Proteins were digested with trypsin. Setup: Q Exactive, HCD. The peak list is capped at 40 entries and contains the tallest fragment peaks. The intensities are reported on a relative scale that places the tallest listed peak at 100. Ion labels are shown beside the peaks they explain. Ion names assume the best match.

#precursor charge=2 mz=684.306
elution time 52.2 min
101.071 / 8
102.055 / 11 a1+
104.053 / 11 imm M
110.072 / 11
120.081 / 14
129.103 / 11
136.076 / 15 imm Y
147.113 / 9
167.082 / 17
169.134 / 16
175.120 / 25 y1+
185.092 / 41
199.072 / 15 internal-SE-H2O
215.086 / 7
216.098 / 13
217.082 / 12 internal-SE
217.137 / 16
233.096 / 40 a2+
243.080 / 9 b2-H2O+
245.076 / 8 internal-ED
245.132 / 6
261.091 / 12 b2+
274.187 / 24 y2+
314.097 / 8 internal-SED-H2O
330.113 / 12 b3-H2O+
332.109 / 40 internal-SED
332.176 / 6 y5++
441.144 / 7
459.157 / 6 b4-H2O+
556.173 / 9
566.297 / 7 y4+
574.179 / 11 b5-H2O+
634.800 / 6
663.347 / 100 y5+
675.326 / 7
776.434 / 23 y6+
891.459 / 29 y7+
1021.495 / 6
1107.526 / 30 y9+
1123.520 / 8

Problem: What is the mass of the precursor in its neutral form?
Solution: The neutral mass is 1366.597 Da, from (m/z − 1.00728) × 2.

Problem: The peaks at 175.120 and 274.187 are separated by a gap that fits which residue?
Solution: The step is 99.067; valine (V) has residue mass 99.068 and matches it.

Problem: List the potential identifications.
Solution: EMSEDLPYEVR (strong, 90%)